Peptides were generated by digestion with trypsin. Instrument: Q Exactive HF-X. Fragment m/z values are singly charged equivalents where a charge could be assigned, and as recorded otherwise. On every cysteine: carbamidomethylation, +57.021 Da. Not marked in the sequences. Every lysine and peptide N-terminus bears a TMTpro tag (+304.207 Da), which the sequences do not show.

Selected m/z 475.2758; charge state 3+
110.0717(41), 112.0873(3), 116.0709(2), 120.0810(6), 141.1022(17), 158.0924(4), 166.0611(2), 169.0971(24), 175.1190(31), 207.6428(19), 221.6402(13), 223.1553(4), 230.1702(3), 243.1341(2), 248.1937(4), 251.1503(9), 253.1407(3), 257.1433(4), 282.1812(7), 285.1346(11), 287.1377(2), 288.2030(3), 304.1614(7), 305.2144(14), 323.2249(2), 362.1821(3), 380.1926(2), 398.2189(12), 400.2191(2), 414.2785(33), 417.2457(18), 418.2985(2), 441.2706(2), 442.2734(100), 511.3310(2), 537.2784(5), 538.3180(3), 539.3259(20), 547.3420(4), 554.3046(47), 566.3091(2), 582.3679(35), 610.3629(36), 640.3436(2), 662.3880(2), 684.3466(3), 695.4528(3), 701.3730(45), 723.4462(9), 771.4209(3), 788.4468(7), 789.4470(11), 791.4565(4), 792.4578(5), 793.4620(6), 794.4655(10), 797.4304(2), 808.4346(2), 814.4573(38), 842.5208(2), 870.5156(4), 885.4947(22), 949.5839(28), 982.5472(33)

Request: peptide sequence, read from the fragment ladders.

The neutral mass is 1422.806 Da for the 3+ precursor at m/z 475.2758.

With water plus a proton (19.018) as the starting point, the y ladder from the C-terminus reads:
y1 175.1190: +156.1012 = R
y2 304.1614: +129.0424 = E
y3 417.2457: +113.0843 = L/I
y4 554.3046: +137.0589 = H
y5 701.3730: +147.0684 = F
y6 814.4573: +113.0843 = L/I
y7 885.4947: +71.0374 = A
y8 982.5472: +97.0525 = P
From: last y ion; to: whole peptide (MH+); difference: 441.27 = H with the terminal +304.21

The b ladder begins at 1.007 (a proton) and is read from the N-terminus:
b1 442.2734: +441.2661 = H with the terminal +304.21
b2 539.3259: +97.0525 = P
b3 610.3629: +71.0370 = A
b4 723.4462: +113.0833 = L/I
b5 870.5156: +147.0694 = F

Match = HPALFHLER, mass (calc.) = 1422.806 Da. The masses do not tell L from I, so that choice is not read from the ladders.

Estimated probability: 0.99
Fragment assignments: b1 at 442.2734, y4 at 554.3046, y5 at 701.3730, H immonium at 110.0717, y6 at 814.4573, b3 at 610.3629, a3 at 582.3679, a1 at 414.2785, y8 at 982.5472, y1 at 175.1190, int(PA) at 169.0971, y7 at 885.4947, b2 at 539.3259, y3 at 417.2457, int(PA-CO) at 141.1022, intact tag at 305.2144, b1++ at 221.6402, int(LFH) at 398.2189, int(FH) at 285.1346, int(HL) at 251.1503, b4 at 723.4462, int(PAL) at 282.1812, y2 at 304.1614, F immonium at 120.0810, y4-NH3 at 537.2784, b5 at 870.5156, int(HL-CO) at 223.1553, int(FH-CO) at 257.1433, y1-NH3 at 158.0924, a4 at 695.4528, R-NH3 immonium at 112.0873, y5-NH3 at 684.3466, int(HLE-H2O) at 362.1821, int(PALFH) at 566.3091, y3-NH3 at 400.2191, y2-NH3 at 287.1377, y6-NH3 at 797.4304, int(HLE) at 380.1926, a2 at 511.3310, int(LE) at 243.1341, a5 at 842.5208